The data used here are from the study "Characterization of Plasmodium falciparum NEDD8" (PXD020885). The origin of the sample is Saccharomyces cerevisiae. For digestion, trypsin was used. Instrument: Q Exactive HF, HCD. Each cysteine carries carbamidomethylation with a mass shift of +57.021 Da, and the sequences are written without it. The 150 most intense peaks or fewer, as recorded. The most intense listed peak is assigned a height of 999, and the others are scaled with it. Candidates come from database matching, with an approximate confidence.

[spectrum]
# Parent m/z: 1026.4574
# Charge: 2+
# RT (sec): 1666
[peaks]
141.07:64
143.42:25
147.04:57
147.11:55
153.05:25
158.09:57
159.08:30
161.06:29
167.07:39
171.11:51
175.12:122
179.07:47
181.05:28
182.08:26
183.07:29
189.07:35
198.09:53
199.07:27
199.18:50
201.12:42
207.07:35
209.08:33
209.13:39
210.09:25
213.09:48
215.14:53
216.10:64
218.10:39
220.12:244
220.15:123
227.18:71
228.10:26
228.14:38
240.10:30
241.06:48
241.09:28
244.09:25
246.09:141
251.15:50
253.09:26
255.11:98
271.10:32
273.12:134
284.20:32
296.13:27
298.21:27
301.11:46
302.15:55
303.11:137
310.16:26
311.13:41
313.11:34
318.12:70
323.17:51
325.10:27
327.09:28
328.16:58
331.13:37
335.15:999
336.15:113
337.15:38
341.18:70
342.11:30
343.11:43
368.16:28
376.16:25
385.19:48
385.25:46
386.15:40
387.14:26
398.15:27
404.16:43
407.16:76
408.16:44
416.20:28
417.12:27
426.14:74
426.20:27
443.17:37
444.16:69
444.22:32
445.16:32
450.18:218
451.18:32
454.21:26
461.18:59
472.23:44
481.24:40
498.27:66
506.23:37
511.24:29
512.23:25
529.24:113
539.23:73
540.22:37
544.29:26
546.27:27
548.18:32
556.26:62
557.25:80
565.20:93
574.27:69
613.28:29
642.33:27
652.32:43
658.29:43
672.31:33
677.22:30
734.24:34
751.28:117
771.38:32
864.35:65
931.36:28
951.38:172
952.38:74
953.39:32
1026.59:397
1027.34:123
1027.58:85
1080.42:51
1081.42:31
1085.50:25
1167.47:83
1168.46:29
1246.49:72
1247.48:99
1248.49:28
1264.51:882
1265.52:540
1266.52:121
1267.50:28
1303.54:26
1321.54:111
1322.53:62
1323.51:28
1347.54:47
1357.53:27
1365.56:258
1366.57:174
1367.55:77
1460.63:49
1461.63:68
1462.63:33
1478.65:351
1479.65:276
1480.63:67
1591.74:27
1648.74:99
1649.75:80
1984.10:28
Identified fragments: 141.07 [b2-H2O]; 158.09 [y1-NH3]; 159.08 [b2]; 171.11 [GI internal]; 175.12 [y1]; 189.07 [MG internal]; 198.09 [TN-H2O internal]; 199.18 [IL-CO internal]; 201.12 [SL internal]; 215.14 [LT internal]; 216.10 [TN internal]; 218.10 [NM-CO internal]; 227.18 [IL internal]; 246.09 [NM internal]; 255.11 [b3-H2O]; 273.12 [b3]; 284.20 [GIL internal]; 302.15 [MGI internal]; 303.11 [NMG internal]; 318.12 [y2-NH3]; 335.15 [y2]; 336.15 [y2 M+1]; 385.25 [GILT internal]; 386.15 [b4-H2O]; 387.14 [b4-NH3]; 404.16 [b4]; 416.20 [NMGI internal]; 417.12 [GEDD internal]; 443.17 [b5-H2O]; 444.16 [b5-NH3]; 445.16 [b5-NH3 M+1]; 450.18 [y3]; 451.18 [y3 M+1]; 461.18 [b5]; 546.27 [a6]; 548.18 [y4-NH3]; 556.26 [b6-H2O]; 557.25 [b6-NH3]; 565.20 [y4]; 574.27 [b6]; 677.22 [y5-NH3]; 734.24 [y6-NH3]; 751.28 [y6]; 771.38 [b8-NH3]; 864.35 [y7]; 951.38 [y8]; 952.38 [y8 M+1]; 953.39 [y8 M+2]; 1080.42 [y9]; 1081.42 [y9 M+1]; 1167.47 [y10]; 1246.49 [y11-H2O]; 1247.48 [y11-NH3]; 1248.49 [y11-NH3 M+1]; 1264.51 [y11]; 1265.52 [y11 M+1]; 1266.52 [y11 M+2]; 1347.54 [y12-H2O]; 1365.56 [y12]; 1366.57 [y12 M+1]; 1460.63 [y13-H2O]; 1461.63 [y13-NH3]; 1462.63 [y13-NH3 M+1]; 1478.65 [y13]; 1479.65 [y13 M+1]; 1591.74 [y14]; 1648.74 [y15]; 1649.75 [y15 M+1]
Interpretation: GTNMGILTPSESLGEDDCR
Assignment confidence: confident, 99%
Mods: only the fixed ones
Error: +3.3 ppm
Explained intensity: 65%
Backbone bonds with an ion: 16 of 18
Source protein: Coatomer subunit beta (SEC26, P41810)
Order not shown by the fragments: G1-T2, G14-E15